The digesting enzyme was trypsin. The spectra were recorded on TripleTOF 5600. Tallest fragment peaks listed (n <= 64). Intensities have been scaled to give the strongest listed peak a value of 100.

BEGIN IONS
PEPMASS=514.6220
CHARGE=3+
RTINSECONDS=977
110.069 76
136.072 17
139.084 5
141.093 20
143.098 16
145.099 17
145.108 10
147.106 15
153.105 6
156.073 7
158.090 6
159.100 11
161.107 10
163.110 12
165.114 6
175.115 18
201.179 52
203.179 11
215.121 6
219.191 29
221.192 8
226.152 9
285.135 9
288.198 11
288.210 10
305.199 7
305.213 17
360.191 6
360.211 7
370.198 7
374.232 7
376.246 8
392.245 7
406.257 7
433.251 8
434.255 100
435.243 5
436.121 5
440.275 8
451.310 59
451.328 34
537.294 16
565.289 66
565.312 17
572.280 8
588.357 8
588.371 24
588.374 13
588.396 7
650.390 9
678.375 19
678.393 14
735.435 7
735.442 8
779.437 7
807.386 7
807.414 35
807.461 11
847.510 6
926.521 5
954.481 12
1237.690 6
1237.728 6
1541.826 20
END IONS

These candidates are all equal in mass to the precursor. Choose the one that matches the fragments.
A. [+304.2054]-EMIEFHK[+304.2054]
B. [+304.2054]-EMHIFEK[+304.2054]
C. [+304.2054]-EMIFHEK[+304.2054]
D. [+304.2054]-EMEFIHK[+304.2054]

It is A, [+304.2054]-EMIEFHK[+304.2054]. How many b and y ions match? 8 for A, 3 for B, 4 for C and 5 for D.

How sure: confident, 99%
Annotation: 110.07: immonium H, 305.21: tag ion, 406.26: a(1), 434.26: b(1), 451.31: y(1), 537.29: a(2), 565.29: b(2), 588.37: y(2), 650.39: a(3), 678.38: b(3), 735.44: y(3), 807.41: b(4), 954.48: b(5)